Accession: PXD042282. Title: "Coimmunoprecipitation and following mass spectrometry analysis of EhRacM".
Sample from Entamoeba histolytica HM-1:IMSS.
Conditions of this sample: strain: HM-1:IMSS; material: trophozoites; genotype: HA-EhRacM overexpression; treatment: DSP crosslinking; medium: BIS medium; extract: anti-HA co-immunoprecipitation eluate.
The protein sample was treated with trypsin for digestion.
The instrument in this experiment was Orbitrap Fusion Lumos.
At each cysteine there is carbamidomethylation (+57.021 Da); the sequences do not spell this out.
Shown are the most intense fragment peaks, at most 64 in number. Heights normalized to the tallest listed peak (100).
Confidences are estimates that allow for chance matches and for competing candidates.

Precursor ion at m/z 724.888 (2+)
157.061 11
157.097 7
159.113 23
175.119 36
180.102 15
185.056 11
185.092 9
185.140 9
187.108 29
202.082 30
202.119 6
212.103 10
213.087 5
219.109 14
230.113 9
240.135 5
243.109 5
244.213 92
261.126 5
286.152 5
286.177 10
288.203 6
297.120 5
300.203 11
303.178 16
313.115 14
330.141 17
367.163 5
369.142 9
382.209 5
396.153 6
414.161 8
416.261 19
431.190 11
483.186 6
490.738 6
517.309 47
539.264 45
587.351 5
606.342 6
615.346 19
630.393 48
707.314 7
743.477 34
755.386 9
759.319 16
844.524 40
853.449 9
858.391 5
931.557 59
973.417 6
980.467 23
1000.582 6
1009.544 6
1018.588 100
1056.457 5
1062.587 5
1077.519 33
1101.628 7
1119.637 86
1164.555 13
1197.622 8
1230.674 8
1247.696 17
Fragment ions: y1 +R (175.12), y2 +Q (303.18), y3 +L (416.26), y4 +T (517.31), y5 +L (630.39), y6 +L (743.48), y7 +T (844.52), y8 +S (931.56), y9 +S (1018.59), y10 +T (1119.64), y11 +Q (1247.70), b2 +SN (202.08), b3 +Q (330.14), b4 +T (431.19), y2-NH3 (286.15), y9-H2O (1000.58), y10-H2O (1101.63), y11-NH3 (1230.67), y11-H2O^2 (615.35), b2-NH3 (185.06), b3-NH3 (313.12), b4-NH3 (414.16), internal-QT-CO (202.12), internal-QT-H2O (212.10), internal-QT (230.11), internal-NQ (243.11)
Candidates:
1) SNQTSSTLLTLQR: 0.99
Elemental formula: C59H105N19O23 | Monoisotopic mass: 1447.7631 Da | Explained intensity: 57% | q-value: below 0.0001 | Protein: Ral GTPase-activating protein subunit alpha/beta N-terminal domain-containing protein (EHI_166480, C4M7F4) | Species: Entamoeba histolytica | Order not shown by the fragments: S1-N2